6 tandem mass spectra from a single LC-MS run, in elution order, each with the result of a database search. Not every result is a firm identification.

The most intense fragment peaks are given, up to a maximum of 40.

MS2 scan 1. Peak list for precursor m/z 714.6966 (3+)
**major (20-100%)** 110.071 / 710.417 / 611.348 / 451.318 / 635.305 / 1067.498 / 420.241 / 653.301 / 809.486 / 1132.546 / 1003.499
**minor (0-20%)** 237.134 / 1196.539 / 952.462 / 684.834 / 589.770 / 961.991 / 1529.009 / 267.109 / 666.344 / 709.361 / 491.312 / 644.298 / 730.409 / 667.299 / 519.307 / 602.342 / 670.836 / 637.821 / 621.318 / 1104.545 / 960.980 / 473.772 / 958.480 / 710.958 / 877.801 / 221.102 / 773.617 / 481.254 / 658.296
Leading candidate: (tmtpro)-DVM(ox)QGTDEHVVC(cam)K(tmtpro) (almost certain, 99%)
Assigned peaks:
110.071 Imm-H
237.134 int HV
267.109 int EH
420.241 b1
451.318 y1
473.772 y5²⁺
491.312 a2
519.307 b2
602.342 b3-CH4SO
611.348 y2
637.821 y8-NH3²⁺
658.296 b9-H2O²⁺
666.344 b3
667.299 b9²⁺
710.417 y3
809.486 y4
952.462 b6
1003.499 b7-CH4SO
1067.498 b7
1132.546 b8-CH4SO
1196.539 b8

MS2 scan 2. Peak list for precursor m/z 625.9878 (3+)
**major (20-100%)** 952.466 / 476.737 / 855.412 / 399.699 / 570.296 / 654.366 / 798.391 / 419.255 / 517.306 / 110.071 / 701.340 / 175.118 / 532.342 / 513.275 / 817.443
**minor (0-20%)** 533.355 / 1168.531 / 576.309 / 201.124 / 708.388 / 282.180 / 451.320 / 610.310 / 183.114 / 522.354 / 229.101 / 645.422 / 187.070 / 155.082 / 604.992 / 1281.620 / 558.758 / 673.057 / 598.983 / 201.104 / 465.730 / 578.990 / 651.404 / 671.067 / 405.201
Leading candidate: (tmtpro)-NLLDGEM(ox)EHSAALR (almost certain, 99%)
Assigned peaks:
110.071 Imm-H
175.118 y1
419.255 b1
465.730 y8²⁺
517.306 y5
532.342 b2
558.758 y10²⁺
645.422 b3
654.366 y6

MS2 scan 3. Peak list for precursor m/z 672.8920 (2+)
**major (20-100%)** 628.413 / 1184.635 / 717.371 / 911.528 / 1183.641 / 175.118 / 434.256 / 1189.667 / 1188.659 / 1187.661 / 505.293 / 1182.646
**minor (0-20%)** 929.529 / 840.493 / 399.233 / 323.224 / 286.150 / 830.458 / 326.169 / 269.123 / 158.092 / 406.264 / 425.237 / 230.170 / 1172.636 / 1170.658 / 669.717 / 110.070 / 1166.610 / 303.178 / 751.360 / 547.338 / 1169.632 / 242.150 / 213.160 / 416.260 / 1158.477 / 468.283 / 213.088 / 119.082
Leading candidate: (tmtpro)-EAPDLVLQR (almost certain, 99%)
Assigned peaks:
158.092 y1-NH3
175.118 y1
213.088 int PD
213.160 int LV
242.150 int LQ
286.150 y2-NH3
303.178 y2
326.169 int PDL
399.233 y3-NH3
406.264 a1
416.260 y3
425.237 int PDLV
434.256 b1
505.293 b2
628.413 y5
717.371 b4
830.458 b5
840.493 y7
911.528 y8
929.529 b6
1170.658 b8

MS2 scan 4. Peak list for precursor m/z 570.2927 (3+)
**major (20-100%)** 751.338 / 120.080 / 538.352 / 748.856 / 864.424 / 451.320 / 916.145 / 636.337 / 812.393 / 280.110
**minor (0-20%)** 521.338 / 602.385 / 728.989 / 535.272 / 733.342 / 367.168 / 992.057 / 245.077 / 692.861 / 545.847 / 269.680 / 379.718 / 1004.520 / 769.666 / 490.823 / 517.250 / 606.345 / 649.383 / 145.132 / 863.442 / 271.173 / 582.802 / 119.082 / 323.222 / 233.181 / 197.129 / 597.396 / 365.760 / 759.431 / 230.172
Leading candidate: (tmtpro)-DDTDIC(cam)FSK(tmtpro) (almost certain, 98%)
Assigned peaks:
120.080 Imm-F
269.680 y2²⁺
451.320 y1
517.250 b2-H2O
535.272 b2
538.352 y2
733.342 b4-H2O
751.338 b4
864.424 b5

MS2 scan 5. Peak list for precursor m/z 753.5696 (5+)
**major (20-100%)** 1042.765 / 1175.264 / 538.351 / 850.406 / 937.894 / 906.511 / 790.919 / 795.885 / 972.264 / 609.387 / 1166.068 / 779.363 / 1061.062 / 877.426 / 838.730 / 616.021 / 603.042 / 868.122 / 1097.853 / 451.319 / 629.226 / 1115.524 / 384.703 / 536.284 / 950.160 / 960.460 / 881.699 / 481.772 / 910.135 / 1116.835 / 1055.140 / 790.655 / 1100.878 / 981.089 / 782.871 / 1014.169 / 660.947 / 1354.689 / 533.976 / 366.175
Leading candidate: (ac)-SHVAVENALGLDQQFAGLDLNSSDNQSGGSTASK(tmtpro) (about even, 60%)
Assigned peaks:
366.175 b3
451.319 y1
536.284 b5
538.351 y2
609.387 y3
779.363 b7
850.406 b8

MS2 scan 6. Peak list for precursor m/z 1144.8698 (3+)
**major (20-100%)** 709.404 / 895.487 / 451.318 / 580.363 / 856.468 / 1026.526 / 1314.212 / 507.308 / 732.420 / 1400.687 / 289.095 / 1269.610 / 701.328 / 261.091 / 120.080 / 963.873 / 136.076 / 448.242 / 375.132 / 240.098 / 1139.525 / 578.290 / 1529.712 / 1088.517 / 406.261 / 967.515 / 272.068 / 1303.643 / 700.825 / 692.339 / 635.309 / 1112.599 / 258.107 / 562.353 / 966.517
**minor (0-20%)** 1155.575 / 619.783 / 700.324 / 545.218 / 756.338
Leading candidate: (tmtpro)-TTPQYMENMEQVFEQC(cam)QQFEEK(tmtpro) (almost certain, 99%)
Assigned peaks:
120.080 Imm-F
136.076 Imm-Y
240.098 int EQ-H2O
258.107 int EQ
261.091 int ME
289.095 int QC(cam)
375.132 int MEN
406.261 b1
451.318 y1
507.308 b2
562.353 y2-H2O
580.363 y2
692.339 y8-NH3²⁺
709.404 y3
732.420 b4
856.468 y4
895.487 b5
966.517 y5-H2O
967.515 y5-NH3
1026.526 b6
1112.599 y6
1139.525 y15²⁺
1155.575 b7
1269.610 b8
1400.687 y8
1529.712 b10

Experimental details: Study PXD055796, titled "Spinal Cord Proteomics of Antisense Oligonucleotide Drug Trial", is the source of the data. This one is from Homo sapiens. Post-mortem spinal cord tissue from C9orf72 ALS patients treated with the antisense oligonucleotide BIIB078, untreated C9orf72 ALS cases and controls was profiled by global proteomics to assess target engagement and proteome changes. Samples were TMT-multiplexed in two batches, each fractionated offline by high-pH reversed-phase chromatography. Sample details: run type: fraction series; material: spinal cord tissue; extract: high-pH reversed-phase peptide fraction; fraction: 60. The digest was prepared with trypsin. Instrument = Orbitrap Astral; fragmentation = HCD.